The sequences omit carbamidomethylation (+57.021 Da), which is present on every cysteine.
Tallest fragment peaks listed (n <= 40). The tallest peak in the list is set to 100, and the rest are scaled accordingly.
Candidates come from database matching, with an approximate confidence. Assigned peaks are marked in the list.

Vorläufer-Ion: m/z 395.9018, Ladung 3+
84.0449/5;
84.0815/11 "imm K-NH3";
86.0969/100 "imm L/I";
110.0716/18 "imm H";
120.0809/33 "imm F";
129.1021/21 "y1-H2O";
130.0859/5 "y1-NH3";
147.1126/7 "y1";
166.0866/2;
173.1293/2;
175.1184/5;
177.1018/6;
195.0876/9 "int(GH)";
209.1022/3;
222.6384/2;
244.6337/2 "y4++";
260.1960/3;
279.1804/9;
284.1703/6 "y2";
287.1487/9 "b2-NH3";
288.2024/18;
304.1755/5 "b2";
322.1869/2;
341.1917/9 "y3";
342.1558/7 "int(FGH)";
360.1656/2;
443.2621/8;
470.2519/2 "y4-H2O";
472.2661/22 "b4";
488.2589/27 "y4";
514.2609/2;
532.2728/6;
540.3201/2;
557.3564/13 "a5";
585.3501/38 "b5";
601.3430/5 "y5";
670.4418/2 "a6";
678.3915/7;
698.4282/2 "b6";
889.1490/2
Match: FRPALIFGHK
Estimated confidence: 99%
Theoretical neutral mass: 1184.6818 Da
Precursor error: +1.5 ppm
Backbone bonds with an ion: 7 of 9
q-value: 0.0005

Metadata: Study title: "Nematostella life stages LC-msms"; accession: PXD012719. Sample source (organism): Nematostella vectensis. Digest: trypsin. The spectra were recorded on Q Exactive. Fragments with a clear isotope pattern were recalculated as singly charged ions.